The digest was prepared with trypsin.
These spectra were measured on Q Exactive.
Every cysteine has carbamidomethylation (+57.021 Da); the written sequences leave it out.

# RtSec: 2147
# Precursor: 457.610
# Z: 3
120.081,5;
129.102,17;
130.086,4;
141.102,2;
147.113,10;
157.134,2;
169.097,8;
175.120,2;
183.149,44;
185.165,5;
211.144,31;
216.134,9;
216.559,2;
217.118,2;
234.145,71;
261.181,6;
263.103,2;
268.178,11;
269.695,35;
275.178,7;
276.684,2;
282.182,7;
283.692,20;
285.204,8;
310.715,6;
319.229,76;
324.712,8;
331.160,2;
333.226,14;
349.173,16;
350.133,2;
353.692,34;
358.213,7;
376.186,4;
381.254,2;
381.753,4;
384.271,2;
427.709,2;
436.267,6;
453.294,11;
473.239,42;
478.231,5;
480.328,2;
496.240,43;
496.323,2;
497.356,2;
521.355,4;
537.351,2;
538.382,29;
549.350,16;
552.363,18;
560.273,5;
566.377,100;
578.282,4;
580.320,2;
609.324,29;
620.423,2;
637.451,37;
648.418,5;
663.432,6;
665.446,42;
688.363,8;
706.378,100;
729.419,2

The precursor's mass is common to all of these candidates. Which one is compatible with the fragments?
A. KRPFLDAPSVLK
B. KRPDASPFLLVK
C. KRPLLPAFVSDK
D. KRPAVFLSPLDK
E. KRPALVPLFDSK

The peptide is KRPALVPLFDSK (E).

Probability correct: 0.99
Fragment assignments:
| m/z | ion |
|---|---|
| 147.113 | y1 +K |
| 234.145 | y2 +S |
| 349.173 | y3 +D |
| 496.240 | y4 +F |
| 609.324 | y5 +L |
| 706.378 | y6 +P |
| 353.692 | y6²⁺ |
| 285.204 | b2 +KR |
| 453.294 | b4 +PA |
| 566.377 | b5 +L |
| 283.692 | b5²⁺ |
| 665.446 | b6 +V |
| 333.226 | b6²⁺ |
| 381.753 | b7²⁺ +P |
| 129.102 | y1-H2O |
| 130.086 | y1-NH3 |
| 216.134 | y2-H2O |
| 217.118 | y2-NH3 |
| 331.160 | y3-H2O |
| 478.231 | y4-H2O |
| 688.363 | y6-H2O |
| 268.178 | b2-NH3 |
| 436.267 | b4-NH3 |
| 549.350 | b5-NH3 |
| 275.178 | b5-NH3²⁺ |
| 648.418 | b6-NH3 |
| 324.712 | b6-NH3²⁺ |
| 538.382 | a5 |
| 637.451 | a6 |
| 141.102 | internal PA-CO |
| 169.097 | internal PA |
| 183.149 | internal PL-CO |
| 211.144 | internal PL |
| 263.103 | internal FD |
| 282.182 | internal PAL |
| 350.133 | internal FDS |
| 358.213 | internal PLF |
| 376.186 | internal LFD |
| 473.239 | internal PLFD |
| 560.273 | internal PLFDS |
| 120.081 | imm F |